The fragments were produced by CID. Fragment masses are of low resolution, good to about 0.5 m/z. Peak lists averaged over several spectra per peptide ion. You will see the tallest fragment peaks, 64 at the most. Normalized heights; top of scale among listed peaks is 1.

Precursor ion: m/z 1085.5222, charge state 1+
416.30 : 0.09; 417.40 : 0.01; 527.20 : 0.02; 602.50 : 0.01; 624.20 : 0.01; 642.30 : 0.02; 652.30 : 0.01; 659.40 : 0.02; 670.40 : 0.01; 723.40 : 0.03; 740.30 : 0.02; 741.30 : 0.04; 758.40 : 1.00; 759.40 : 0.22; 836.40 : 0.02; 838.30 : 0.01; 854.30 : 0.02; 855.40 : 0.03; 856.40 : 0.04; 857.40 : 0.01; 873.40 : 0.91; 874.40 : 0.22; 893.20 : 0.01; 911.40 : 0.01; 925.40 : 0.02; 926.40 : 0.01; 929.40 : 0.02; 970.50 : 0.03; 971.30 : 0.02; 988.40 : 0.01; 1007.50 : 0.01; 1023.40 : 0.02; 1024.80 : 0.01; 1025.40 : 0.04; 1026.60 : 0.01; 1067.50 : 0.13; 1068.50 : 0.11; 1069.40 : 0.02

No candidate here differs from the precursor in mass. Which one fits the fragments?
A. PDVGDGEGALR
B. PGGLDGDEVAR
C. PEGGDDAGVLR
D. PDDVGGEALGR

Which one? D, PDDVGGEALGR. Number of matched b and y ions: 6 for A, 4 for B, 3 for C and 10 for D.

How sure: 99%
Fragment assignments: 758.40 y_8, 873.40 y_9, 874.40 y_9 M+1, 759.40 y_8 M+1, 1067.50 prec-18, 416.30 y_4, 741.30 b_8, 659.40 y_7, 836.40 b_9-18, 417.40 y_4 M+1